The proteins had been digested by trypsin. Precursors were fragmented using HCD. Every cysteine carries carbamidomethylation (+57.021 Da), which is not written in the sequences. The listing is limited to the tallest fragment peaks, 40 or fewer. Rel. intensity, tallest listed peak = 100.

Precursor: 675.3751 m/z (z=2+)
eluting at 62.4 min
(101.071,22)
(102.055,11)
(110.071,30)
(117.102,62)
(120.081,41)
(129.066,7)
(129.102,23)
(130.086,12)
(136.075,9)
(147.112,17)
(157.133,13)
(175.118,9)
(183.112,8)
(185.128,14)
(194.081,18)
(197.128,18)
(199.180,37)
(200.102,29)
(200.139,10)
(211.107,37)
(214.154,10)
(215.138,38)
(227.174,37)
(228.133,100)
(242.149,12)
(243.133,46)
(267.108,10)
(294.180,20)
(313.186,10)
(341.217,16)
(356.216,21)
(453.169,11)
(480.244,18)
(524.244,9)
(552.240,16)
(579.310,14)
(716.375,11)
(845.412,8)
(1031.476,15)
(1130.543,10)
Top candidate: LADTGAIVSLFSR (prob. 25%); LADTGALVSLFSR (prob. 25%); other (prob. 50%)
The I/L forms fit the peaks equally well.
Precursor neutral mass: 1348.736 Da
Assigned peaks for the first candidate:
(101.071,22) [unassigned]
(102.055,11) [unassigned]
(110.071,30) [unassigned]
(117.102,62) [unassigned]
(120.081,41) [imm F]
(129.066,7) [unassigned]
(129.102,23) [unassigned]
(130.086,12) [unassigned]
(136.075,9) [unassigned]
(147.112,17) [unassigned]
(157.133,13) [a(2)]
(175.118,9) [y(1)]
(183.112,8) [unassigned]
(185.128,14) [b(2)]
(194.081,18) [unassigned]
(197.128,18) [unassigned]
(199.180,37) [unassigned]
(200.102,29) [unassigned]
(200.139,10) [unassigned]
(211.107,37) [unassigned]
(214.154,10) [unassigned]
(215.138,38) [unassigned]
(227.174,37) [unassigned]
(228.133,100) [unassigned]
(242.149,12) [unassigned]
(243.133,46) [unassigned]
(267.108,10) [unassigned]
(294.180,20) [unassigned]
(313.186,10) [unassigned]
(341.217,16) [unassigned]
(356.216,21) [unassigned]
(453.169,11) [unassigned]
(480.244,18) [unassigned]
(524.244,9) [unassigned]
(552.240,16) [unassigned]
(579.310,14) [unassigned]
(716.375,11) [unassigned]
(845.412,8) [unassigned]
(1031.476,15) [unassigned]
(1130.543,10) [unassigned]
Likely also present: VQLLEIAQVADEHVGEFK, 3+, precursor 675.69. Ions: y(1) = 147.112, b(2) = 228.133, y(2) = 294.180, b(3) = 341.217, y(4) = 480.244, y(5) = 579.310, y(6) = 716.375, y(7) = 845.412, y(9) = 1031.476, y(10) = 1130.543